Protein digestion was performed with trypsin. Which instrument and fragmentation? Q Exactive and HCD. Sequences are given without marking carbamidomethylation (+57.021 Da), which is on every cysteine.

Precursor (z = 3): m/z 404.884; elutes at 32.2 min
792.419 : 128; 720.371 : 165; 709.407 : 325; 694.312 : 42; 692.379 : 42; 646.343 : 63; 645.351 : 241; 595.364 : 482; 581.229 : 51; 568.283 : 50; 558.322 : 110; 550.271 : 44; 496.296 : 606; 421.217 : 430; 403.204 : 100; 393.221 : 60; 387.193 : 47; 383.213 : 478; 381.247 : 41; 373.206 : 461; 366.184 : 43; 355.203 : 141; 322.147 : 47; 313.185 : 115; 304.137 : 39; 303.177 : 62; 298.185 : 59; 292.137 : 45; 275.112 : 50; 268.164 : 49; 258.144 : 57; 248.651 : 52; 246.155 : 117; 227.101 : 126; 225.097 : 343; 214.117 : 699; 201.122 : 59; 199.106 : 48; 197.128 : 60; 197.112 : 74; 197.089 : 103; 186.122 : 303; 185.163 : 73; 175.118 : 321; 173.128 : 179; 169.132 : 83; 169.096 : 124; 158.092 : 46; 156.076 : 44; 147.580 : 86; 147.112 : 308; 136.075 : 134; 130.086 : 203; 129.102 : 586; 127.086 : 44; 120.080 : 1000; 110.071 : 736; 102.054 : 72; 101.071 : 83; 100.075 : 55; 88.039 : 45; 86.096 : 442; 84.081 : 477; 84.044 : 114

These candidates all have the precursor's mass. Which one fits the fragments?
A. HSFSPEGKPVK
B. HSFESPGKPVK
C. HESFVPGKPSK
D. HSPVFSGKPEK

Answer: D (HSPVFSGKPEK).

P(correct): 99%
Peak labels:
y1 +K 147.112
y3 +PE 373.206
y5 +GK 558.322
y6 +S 645.351
y7 +F 792.419
b2 +HS 225.097
b3 +P 322.147
b4 +V 421.217
b5 +F 568.283
y1-H2O 129.102
y1-NH3 130.086
y2-H2O 258.144
b3-H2O 304.137
b4-H2O 403.204
b5-H2O 550.271
a4 393.221
Imm-E-H2O 84.044
Imm-K-NH3 84.081
Imm-E 102.054
Imm-H 110.071
Imm-F 120.080
Probable second peptide in the scan: VNVIHAR [z=2] - y1 175.118, b2 214.117, y2 246.155, b3 313.185, y3 383.213, y4 496.296, y5 595.364, y6 709.407